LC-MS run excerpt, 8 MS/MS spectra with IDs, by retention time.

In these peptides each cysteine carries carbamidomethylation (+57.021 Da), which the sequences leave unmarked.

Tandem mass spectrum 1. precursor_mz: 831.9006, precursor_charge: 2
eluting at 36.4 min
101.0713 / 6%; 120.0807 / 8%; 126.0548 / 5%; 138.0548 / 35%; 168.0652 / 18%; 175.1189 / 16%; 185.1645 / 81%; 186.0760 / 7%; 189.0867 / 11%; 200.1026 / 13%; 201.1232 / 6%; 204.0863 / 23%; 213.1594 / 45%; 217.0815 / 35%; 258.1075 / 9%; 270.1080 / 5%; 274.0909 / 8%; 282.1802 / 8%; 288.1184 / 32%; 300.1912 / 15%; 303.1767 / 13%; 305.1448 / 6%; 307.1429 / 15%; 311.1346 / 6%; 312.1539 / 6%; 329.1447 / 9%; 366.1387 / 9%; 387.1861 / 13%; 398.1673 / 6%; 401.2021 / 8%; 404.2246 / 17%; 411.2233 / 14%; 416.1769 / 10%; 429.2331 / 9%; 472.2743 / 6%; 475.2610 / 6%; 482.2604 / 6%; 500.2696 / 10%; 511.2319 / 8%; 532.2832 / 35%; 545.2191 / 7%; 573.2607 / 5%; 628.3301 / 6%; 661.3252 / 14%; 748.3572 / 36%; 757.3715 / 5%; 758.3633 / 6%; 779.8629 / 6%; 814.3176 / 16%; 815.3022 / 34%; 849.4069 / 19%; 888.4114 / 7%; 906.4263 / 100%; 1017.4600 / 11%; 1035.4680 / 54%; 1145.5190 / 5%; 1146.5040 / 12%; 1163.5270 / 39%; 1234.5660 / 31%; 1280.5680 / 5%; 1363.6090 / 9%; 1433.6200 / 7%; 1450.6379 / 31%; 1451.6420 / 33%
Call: VISEAQEGTSEGATGAR (prob. 99%)
Theoretical neutral mass: 1661.7857 Da
Intensity explained: 78%
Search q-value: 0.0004
Protein: Protein HEG homolog 1 (HEG1, A0A9L0S3K4)
Protein positions: 431-447
Peak annotations:
* 906.4263 = y10
* 185.1645 = a2
* 1035.4680 = y11
* 213.1594 = b2
* 1163.5270 = y12
* 748.3572 = y8
* 217.0815 = SE internal
* 532.2832 = y6
* 1451.6420 = y15 13C
* 288.1184 = SEA internal
* 1450.6379 = y15
* 1234.5660 = y13
* 849.4069 = y9
* 404.2246 = y4
* 175.1189 = y1
* 300.1912 = b3
* 411.2233 = b4-H2O
* 661.3252 = y7
* 303.1767 = y3
* 200.1026 = AQ internal
* 1146.5040 = y12-NH3
* 189.0867 = TS internal
* 1017.4600 = y11-H2O
* 416.1769 = SEAQ internal
* 500.2696 = b5
* 1363.6090 = y14
* 329.1447 = EAQ internal
* 258.1075 = QE internal
* 429.2331 = b4
* 282.1802 = b3-H2O
* 401.2021 = ISEA internal
* 888.4114 = y10-H2O
* 1433.6200 = y15-NH3
* 201.1232 = IS internal
* 482.2604 = b5-H2O
* 472.2743 = a5
* 628.3301 = b6
* 311.1346 = EAQ-H2O internal
* 101.0713 = imm(Q)
* 475.2610 = y5
* 270.1080 = SEA-H2O internal
* 573.2607 = y12-H2O²⁺
* 757.3715 = b7
* 1145.5190 = y12-H2O

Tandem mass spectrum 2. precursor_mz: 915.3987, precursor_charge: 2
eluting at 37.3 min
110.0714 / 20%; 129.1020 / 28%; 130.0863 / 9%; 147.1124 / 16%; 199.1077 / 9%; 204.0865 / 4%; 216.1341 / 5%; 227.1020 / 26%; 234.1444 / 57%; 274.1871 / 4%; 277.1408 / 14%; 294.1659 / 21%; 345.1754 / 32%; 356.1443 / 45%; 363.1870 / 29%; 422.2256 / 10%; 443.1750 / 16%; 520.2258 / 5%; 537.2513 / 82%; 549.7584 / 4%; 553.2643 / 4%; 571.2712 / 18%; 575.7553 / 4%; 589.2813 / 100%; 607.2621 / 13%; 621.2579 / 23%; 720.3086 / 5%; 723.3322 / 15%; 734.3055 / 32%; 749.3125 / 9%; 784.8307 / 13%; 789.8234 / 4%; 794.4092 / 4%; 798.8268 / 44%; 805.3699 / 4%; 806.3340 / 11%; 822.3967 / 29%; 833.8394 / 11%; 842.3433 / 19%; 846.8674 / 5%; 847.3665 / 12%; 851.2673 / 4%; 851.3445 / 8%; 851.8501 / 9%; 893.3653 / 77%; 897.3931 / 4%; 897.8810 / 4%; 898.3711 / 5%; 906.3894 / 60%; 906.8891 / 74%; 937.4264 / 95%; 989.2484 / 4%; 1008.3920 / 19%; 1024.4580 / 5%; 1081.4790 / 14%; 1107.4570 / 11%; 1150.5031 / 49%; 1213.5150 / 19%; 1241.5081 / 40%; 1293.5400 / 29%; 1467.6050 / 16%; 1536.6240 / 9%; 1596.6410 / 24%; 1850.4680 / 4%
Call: HRQDWVDSGCPEESK (prob. 99%)
Theoretical neutral mass: 1828.7799 Da
Intensity explained: 88%
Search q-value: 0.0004
Protein: Plexin domain containing 2 (PLXDC2, F6QFQ3)
Protein positions: 362-376
Peak annotations:
* 589.2813 = y5
* 937.4264 = b7
* 537.2513 = b4
* 893.3653 = y8
* 906.8891 = prec-NH3²⁺
* 906.3894 = prec-H2O²⁺
* 234.1444 = y2
* 356.1443 = PEE internal
* 798.8268 = b13²⁺
* 1241.5081 = b10
* 345.1754 = y3-H2O
* 734.3055 = b12²⁺
* 1293.5400 = y11
* 822.3967 = b6
* 363.1870 = y3
* 129.1020 = y1-H2O
* 227.1020 = PE internal
* 1596.6410 = b13
* 621.2579 = b10²⁺
* 294.1659 = b2
* 110.0714 = imm(H)
* 842.3433 = b14²⁺
* 1008.3920 = y9
* 1213.5150 = a10
* 571.2712 = y5-H2O
* 147.1124 = y1
* 1467.6050 = b12
* 443.1750 = PEES internal
* 723.3322 = b5
* 277.1408 = b2-NH3
* 1081.4790 = b9
* 1107.4570 = y10
* 806.3340 = y7
* 422.2256 = b3
* 1536.6240 = y13
* 130.0863 = y1-NH3
* 749.3125 = y6
* 199.1077 = PE-CO internal
* 1024.4580 = b8
* 846.8674 = y14²⁺
* 216.1341 = y2-H2O
* 520.2258 = b4-NH3
* 794.4092 = a6
* 805.3699 = b6-NH3
* 789.8234 = b13-H2O²⁺

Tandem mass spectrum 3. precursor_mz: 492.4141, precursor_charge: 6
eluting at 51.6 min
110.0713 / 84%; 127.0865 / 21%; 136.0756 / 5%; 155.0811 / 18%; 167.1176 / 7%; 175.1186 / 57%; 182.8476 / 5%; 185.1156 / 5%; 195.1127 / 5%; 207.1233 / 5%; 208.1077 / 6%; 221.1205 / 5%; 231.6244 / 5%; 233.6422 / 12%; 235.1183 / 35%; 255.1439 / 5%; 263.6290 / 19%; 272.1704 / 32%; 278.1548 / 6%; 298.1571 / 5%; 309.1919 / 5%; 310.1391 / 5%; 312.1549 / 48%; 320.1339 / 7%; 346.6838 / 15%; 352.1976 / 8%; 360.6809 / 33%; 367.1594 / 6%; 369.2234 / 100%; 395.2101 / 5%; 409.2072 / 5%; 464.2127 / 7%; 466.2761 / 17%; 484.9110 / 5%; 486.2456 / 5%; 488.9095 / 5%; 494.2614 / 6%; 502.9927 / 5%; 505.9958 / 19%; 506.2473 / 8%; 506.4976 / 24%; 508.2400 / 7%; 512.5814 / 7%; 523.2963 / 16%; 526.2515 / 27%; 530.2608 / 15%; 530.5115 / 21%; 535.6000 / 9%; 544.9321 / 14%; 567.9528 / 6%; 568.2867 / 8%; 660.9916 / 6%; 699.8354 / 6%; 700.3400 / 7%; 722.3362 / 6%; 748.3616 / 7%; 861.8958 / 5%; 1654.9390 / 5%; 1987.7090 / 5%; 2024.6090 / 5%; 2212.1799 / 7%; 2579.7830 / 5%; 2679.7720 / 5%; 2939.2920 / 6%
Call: HPPHGPPPLGPCPHGPPPHGPPPDGPPPR (prob. 90%)
Theoretical neutral mass: 2948.4405 Da
Intensity explained: 70%
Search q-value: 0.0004
Protein: Histidine-rich glycoprotein (hrg, A0A915VF08)
Protein positions: 295-323
Peak annotations:
* 369.2234 = y3
* 110.0713 = imm(H)
* 175.1186 = y1
* 312.1549 = b6²⁺
* 235.1183 = b2
* 360.6809 = b7²⁺
* 272.1704 = y2
* 526.2515 = b5
* 127.0865 = GP-CO internal
* 263.6290 = b5²⁺
* 155.0811 = GP internal
* 466.2761 = y4
* 523.2963 = y5
* 544.9321 = b16³⁺
* 233.6422 = y4²⁺
* 352.1976 = y3-NH3
* 512.5814 = b15³⁺
* 508.2400 = b5-H2O
* 167.1176 = PP-CO internal
* 464.2127 = PPPDG internal
* 494.2614 = b10²⁺
* 367.1594 = PPDG internal
* 255.1439 = y2-NH3
* 409.2072 = b8²⁺
* 185.1156 = y3²⁺
* 486.2456 = PPHGP internal
* 195.1127 = PP internal
* 207.1233 = a2
* 310.1391 = PPD internal

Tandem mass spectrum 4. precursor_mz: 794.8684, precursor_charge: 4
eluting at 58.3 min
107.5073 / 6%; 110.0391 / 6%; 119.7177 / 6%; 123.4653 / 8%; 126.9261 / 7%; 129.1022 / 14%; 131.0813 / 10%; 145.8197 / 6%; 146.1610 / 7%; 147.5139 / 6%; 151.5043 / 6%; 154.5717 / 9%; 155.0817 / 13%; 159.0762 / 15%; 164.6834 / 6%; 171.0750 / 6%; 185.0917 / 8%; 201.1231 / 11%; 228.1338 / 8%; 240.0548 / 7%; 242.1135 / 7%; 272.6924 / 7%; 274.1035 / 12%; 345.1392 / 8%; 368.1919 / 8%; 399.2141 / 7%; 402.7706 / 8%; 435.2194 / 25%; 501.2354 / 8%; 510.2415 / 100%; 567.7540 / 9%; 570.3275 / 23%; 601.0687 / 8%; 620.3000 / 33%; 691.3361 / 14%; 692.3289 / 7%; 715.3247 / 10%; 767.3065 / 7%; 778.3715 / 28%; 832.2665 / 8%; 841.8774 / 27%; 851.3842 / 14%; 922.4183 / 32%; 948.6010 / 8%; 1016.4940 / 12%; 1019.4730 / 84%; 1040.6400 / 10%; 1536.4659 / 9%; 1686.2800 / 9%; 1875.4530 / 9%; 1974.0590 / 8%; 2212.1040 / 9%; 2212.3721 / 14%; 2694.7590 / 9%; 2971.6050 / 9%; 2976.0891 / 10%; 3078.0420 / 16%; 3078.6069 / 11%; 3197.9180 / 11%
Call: LSVDTQEKDPEDAAGGSIASADPGSSAGQGGSSK (prob. 90%)
Theoretical neutral mass: 3175.4389 Da
Intensity explained: 57%
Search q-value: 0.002
Protein: Polymeric immunoglobulin receptor (PIGR, A0A9L0T780)
Protein positions: 703-736
Peak annotations:
* 510.2415 = y12²⁺
* 1019.4730 = y12
* 620.3000 = y7
* 922.4183 = y11
* 778.3715 = y9
* 841.8774 = b17-H2O²⁺
* 435.2194 = y5
* 159.0762 = AS internal
* 691.3361 = y8
* 129.1022 = y1-H2O
* 155.0817 = PG internal
* 1016.4940 = b9
* 274.1035 = SAD internal
* 201.1231 = b2
* 131.0813 = AS-CO internal
* 567.7540 = y13²⁺
* 345.1392 = DTQ internal
* 501.2354 = y12-H2O²⁺
* 242.1135 = PGS internal

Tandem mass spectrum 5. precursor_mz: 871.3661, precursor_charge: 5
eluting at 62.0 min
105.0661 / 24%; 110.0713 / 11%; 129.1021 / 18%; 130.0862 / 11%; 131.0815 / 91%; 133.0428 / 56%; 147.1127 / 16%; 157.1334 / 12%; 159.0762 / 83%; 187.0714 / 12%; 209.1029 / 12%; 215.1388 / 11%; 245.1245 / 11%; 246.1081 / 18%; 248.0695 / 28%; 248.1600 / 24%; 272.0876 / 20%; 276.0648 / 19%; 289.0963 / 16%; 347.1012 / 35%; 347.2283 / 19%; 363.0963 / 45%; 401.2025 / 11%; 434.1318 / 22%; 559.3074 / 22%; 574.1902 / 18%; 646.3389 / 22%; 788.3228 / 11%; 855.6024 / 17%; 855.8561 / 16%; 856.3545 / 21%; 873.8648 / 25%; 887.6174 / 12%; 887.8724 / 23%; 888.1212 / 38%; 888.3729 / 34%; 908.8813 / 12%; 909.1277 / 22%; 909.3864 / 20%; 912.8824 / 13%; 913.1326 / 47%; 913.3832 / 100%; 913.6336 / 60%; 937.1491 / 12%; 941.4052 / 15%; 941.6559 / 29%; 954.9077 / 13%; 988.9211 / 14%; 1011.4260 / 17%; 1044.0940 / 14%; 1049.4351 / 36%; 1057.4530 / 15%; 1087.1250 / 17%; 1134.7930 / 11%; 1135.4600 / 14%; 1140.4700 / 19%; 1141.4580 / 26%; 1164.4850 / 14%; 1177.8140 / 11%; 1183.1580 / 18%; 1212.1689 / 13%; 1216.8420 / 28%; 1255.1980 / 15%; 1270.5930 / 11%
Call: SASCDALTGACLNCQENSKGDHCEECKEGFYQSPDVTK (prob. 90%)
Theoretical neutral mass: 4351.7821 Da
Intensity explained: 48%
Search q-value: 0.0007
Protein: Multiple epidermal growth factor-like domains protein 9 (MEGF9, F7CNQ3)
Protein positions: 304-341
Peak annotations:
* 131.0815 = a2
* 159.0762 = b2
* 133.0428 = imm(C(cam))
* 363.0963 = SCD internal
* 1049.4351 = y26³⁺
* 347.1012 = CDA internal
* 1216.8420 = y31³⁺
* 248.1600 = y2
* 434.1318 = ASCD internal
* 559.3074 = y5
* 646.3389 = y6
* 347.2283 = y3
* 1140.4700 = y28³⁺
* 1183.1580 = y30³⁺
* 574.1902 = b6-H2O
* 129.1021 = y1-H2O
* 246.1081 = b3
* 1087.1250 = y27³⁺
* 1011.4260 = y25³⁺
* 289.0963 = GAC internal
* 147.1127 = y1
* 1057.4530 = y17²⁺
* 988.9211 = y16²⁺
* 788.3228 = b8-H2O
* 130.0862 = y1-NH3
* 401.2025 = DALT internal
* 1270.5930 = y11
* 110.0713 = imm(H)

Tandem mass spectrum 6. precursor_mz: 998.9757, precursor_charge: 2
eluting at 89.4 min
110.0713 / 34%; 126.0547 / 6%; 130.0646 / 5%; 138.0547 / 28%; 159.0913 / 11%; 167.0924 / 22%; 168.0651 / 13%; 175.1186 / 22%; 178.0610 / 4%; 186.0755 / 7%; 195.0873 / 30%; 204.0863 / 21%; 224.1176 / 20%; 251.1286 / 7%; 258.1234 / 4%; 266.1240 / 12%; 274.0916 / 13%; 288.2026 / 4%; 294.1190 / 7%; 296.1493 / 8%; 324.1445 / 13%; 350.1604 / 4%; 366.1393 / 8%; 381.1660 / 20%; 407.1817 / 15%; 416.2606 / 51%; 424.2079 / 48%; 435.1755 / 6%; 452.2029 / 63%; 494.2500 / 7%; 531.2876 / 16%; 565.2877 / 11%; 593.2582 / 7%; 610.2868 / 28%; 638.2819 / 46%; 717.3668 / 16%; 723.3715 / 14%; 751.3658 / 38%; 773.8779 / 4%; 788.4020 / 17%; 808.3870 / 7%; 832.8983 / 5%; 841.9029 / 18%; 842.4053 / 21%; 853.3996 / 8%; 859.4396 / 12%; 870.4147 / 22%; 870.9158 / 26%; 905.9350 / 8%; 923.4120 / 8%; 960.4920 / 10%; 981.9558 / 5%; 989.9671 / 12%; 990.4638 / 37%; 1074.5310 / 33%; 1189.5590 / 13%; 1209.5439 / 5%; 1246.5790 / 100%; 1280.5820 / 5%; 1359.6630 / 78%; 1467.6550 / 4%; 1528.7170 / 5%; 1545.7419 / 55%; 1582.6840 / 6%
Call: WAGHWLGDNTAAWDQLR (prob. 99%)
Theoretical neutral mass: 1995.9340 Da
Intensity explained: 83%
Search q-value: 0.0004
Protein: Maltase-glucoamylase (MGAM, A0A3Q2LDB5)
Protein positions: 1547-1563
Peak annotations:
* 1246.5790 = y11
* 1359.6630 = y12
* 452.2029 = b4
* 1545.7419 = y13
* 416.2606 = y3
* 424.2079 = a4
* 638.2819 = b5
* 751.3658 = b6
* 990.4638 = prec-NH3²⁺
* 110.0713 = imm(H)
* 1074.5310 = y9
* 195.0873 = GH internal
* 610.2868 = a5
* 870.9158 = y15²⁺ 13C
* 167.0924 = GH-CO internal
* 175.1186 = y1
* 870.4147 = y15²⁺
* 842.4053 = y14²⁺ 13C
* 381.1660 = GHW internal
* 841.9029 = y14²⁺
* 788.4020 = y6
* 531.2876 = y4
* 717.3668 = y5
* 723.3715 = a6
* 324.1445 = HW internal
* 1189.5590 = y10
* 266.1240 = AGH internal
* 859.4396 = y7
* 989.9671 = prec-H2O²⁺
* 159.0913 = imm(W)
* 960.4920 = y8
* 905.9350 = y16²⁺
* 923.4120 = b8
* 296.1493 = HW-CO internal
* 494.2500 = GHWL internal
* 808.3870 = b7
* 1280.5820 = b12
* 1528.7170 = y13-NH3
* 832.8983 = y14-H2O²⁺
* 1209.5439 = b11
* 258.1234 = b2
* 288.2026 = y2

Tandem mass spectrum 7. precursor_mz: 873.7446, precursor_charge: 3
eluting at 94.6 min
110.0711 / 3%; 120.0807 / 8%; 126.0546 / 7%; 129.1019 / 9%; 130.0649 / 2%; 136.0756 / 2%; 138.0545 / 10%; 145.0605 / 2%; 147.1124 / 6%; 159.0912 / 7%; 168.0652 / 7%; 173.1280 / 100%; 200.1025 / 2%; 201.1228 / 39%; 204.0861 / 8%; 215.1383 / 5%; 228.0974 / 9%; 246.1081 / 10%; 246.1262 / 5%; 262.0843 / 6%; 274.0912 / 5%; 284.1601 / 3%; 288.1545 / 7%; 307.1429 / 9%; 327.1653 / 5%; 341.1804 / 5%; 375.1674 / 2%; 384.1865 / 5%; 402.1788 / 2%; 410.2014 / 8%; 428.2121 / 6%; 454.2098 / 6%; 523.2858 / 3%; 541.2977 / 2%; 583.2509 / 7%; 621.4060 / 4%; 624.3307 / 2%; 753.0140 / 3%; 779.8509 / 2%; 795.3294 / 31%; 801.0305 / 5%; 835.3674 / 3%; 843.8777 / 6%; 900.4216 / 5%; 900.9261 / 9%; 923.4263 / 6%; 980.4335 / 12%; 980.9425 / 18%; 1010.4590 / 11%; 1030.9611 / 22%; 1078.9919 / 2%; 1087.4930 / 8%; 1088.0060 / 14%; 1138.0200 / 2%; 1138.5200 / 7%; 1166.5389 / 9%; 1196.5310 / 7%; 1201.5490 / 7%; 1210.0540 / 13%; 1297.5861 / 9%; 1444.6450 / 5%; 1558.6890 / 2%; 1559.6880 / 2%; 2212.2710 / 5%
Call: SLSGTLTCLQNFTWSKPDEFCK (prob. 99%)
Theoretical neutral mass: 2618.2145 Da
Intensity explained: 80%
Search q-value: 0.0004
Peak annotations:
* 173.1280 = a2
* 201.1228 = b2
* 795.3294 = y6
* 1030.9611 = y16²⁺
* 980.9425 = y15²⁺ 13C
* 1210.0540 = y20²⁺
* 980.4335 = y15²⁺
* 1010.4590 = y8
* 246.1081 = SGT internal
* 1166.5389 = y19²⁺
* 900.9261 = y14²⁺ 13C
* 307.1429 = y2
* 228.0974 = SGT-H2O internal
* 1297.5861 = y10
* 129.1019 = y1-H2O
* 120.0807 = imm(F)
* 1087.4930 = y17²⁺
* 288.1545 = b3
* 1201.5490 = y20-NH3²⁺
* 1196.5310 = y9
* 583.2509 = y4
* 159.0912 = imm(W)
* 843.8777 = y13²⁺
* 454.2098 = y3
* 262.0843 = TC internal
* 428.2121 = b5-H2O
* 923.4263 = y7
* 147.1124 = y1
* 1444.6450 = y11
* 900.4216 = y14²⁺
* 341.1804 = KPD internal
* 215.1383 = TL internal
* 327.1653 = b4-H2O
* 835.3674 = y13-NH3²⁺
* 375.1674 = LTC internal
* 1138.0200 = y18²⁺
* 1559.6880 = y12 13C
* 779.8509 = y12²⁺
* 541.2977 = b6-H2O
* 145.0605 = SG internal
* 1558.6890 = y12
* 402.1788 = CLQ internal
* 1078.9919 = y17-NH3²⁺

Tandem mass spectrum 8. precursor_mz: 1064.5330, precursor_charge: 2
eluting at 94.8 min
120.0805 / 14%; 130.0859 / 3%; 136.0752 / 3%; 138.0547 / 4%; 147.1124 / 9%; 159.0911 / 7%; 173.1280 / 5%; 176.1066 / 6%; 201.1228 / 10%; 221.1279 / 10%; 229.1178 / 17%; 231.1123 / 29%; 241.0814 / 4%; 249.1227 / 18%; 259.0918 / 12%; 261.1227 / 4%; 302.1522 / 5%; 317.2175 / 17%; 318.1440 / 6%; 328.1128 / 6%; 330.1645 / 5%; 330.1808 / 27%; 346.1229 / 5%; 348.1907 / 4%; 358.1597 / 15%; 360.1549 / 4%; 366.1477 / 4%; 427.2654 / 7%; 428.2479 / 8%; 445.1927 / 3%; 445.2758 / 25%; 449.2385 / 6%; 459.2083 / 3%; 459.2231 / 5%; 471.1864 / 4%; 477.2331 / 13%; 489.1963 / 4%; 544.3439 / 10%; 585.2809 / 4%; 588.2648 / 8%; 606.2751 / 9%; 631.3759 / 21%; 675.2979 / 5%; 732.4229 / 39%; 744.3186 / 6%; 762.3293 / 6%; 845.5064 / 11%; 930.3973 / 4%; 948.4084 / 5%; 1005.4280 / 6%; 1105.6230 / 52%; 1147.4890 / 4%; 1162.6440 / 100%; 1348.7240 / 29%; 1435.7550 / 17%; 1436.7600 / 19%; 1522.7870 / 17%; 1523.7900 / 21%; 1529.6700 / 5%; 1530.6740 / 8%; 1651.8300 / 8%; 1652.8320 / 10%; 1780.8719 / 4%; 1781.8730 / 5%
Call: FTVEESSWGPYITSVQGLK (prob. 99%)
Theoretical neutral mass: 2127.0524 Da
Intensity explained: 92%
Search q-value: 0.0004
Protein: Transcobalamin 1 (TCN1, A0A9L0T6I6)
Protein positions: 378-396
Peak annotations:
* 1162.6440 = y11
* 1105.6230 = y10
* 732.4229 = y7
* 231.1123 = b2-H2O
* 1348.7240 = y12
* 330.1808 = b3-H2O
* 445.2758 = y4
* 1523.7900 = y14 13C
* 631.3759 = y6
* 1436.7600 = y13 13C
* 249.1227 = b2
* 229.1178 = VE internal
* 317.2175 = y3
* 1522.7870 = y14
* 1435.7550 = y13
* 358.1597 = VEE internal
* 120.0805 = imm(F)
* 477.2331 = b4
* 259.0918 = EE internal
* 845.5064 = y8
* 544.3439 = y5
* 221.1279 = a2
* 1652.8320 = y15 13C
* 201.1228 = TV internal
* 147.1124 = y1
* 606.2751 = b5
* 1651.8300 = y15
* 588.2648 = b5-H2O
* 428.2479 = y4-NH3
* 159.0911 = imm(W)
* 427.2654 = y4-H2O
* 328.1128 = EES-H2O internal
* 1005.4280 = b9-H2O
* 762.3293 = b7-H2O
* 449.2385 = a4
* 318.1440 = GPY internal
* 1781.8730 = y16 13C
* 459.2231 = b4-H2O
* 948.4084 = b8-H2O
* 330.1645 = TVE internal
* 346.1229 = EES internal
* 173.1280 = TV-CO internal
* 675.2979 = b6-H2O
* 348.1907 = b3
* 1780.8719 = y16
* 241.0814 = EE-H2O internal
* 261.1227 = PY internal
* 136.0752 = imm(Y)
* 459.2083 = TVEE internal
* 445.1927 = VEES internal
* 130.0859 = y1-NH3

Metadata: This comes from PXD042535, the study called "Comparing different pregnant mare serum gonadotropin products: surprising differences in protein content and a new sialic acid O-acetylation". The material is from Equus caballus. The study compares the protein composition and the site-specific N-glycosylation of four commercial pregnant mare serum gonadotropin (equine chorionic gonadotropin) products by proteomics. Each product is one run, analysed for protein identification and glycopeptides. 50 µg of each product digested by modified FASP (3K MWCO filter, DTT reduction, iodoacetamide alkylation) with trypsin or GluC for 16 h, C18 ZipTip desalting; LC-MS/MS on Q Exactive. Conditions of this sample: material: pregnant mare serum gonadotropin product; product: company D. Proteolysis was carried out with trypsin. Data were collected on Q Exactive.